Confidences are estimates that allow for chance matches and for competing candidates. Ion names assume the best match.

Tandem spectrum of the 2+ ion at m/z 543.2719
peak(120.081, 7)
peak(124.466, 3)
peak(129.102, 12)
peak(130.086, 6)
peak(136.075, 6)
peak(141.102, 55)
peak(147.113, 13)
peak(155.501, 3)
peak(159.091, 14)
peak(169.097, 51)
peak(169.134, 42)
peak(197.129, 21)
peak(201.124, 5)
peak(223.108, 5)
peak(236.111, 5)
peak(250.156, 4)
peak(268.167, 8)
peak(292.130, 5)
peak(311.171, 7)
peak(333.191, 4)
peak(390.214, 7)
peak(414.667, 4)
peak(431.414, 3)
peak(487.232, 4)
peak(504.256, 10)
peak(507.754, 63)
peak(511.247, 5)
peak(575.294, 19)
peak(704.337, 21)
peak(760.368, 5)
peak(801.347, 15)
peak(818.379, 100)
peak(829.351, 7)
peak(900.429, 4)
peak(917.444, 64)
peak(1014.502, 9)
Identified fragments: 818.379 y7 | 917.444 y8 | 507.754 y9^2 | 141.102 a2 | 169.097 b2 | 169.134 internal PV-CO | 197.129 internal PV | 704.337 y6 | 575.294 y5 | 801.347 y7-NH3 | 159.091 imm. W | 147.113 y1 | 129.102 y1-H2O | 504.256 y4 | 1014.502 y9 | 268.167 b3 | 390.214 y3 | 311.171 internal PVN | 130.086 y1-NH3 | 511.247 b5 | 900.429 y8-NH3 | 487.232 y4-NH3 | 333.191 y2 | 250.156 b3-H2O
Peptide call: APVNEANGWK
Assignment confidence: secure
Modifications: none; Chemical formula: C48H72N14O15; Monoisotopic mass: 1084.5302 Da; Explained intensity: 91%; Cleavages seen: 9 of 9; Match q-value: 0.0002; From protein: UBA domain-containing protein (RvY_13575-1, A0A1D1VND8); Observed mass: 1084.529 Da; Stretches of unproven order: none

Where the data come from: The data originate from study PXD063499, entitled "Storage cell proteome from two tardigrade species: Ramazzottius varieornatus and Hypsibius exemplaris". Species in the dataset: Ramazzottius varieornatus and Hypsibius exemplaris. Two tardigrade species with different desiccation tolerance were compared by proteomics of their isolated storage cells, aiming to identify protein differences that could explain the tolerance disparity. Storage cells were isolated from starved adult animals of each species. The sample: material: storage cells; treatment: starved 48 h. The enzyme used for digestion was trypsin. Setup: Orbitrap Exploris 480, HCD.